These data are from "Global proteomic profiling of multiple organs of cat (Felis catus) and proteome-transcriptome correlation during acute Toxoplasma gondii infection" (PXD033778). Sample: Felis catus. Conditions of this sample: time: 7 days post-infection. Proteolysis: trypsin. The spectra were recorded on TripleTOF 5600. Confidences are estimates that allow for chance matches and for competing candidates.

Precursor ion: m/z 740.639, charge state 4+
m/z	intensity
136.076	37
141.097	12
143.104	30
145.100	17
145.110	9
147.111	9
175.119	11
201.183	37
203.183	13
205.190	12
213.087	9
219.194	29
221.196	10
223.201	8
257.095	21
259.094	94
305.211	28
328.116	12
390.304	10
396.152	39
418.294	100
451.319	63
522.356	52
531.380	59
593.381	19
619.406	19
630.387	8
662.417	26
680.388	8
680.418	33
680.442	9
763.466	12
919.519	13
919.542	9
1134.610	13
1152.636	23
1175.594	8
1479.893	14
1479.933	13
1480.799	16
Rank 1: (itraq8)-IIMTSSASGIYGNFGQANYSAAK(itraq8)
Chance of being right: 0.90
Modified residues: an iTRAQ 8-plex tag on the N-terminus and an iTRAQ 8-plex tag on K23; Elemental formula: C117[13C]14H207N33[15N]2O40S; Theoretical neutral mass: 2958.5371 Da; Protein: Hydroxysteroid 17-beta dehydrogenase 4 (HSD17B4, A0ABI7YI61); Protein positions: 175-197; Protein's organism: Felis catus; Measured neutral mass: 2958.527 Da
Ions assigned:
451.319,y1+
522.356,y2+
593.381,y3+
680.418,y4+
418.294,b1+
531.380,b2+
662.417,b3+
763.466,b4+
1152.636,b9+
919.519,b6-H2O+
1134.610,b9-H2O+
390.304,a1+
136.076,Y immonium
305.211,tag ion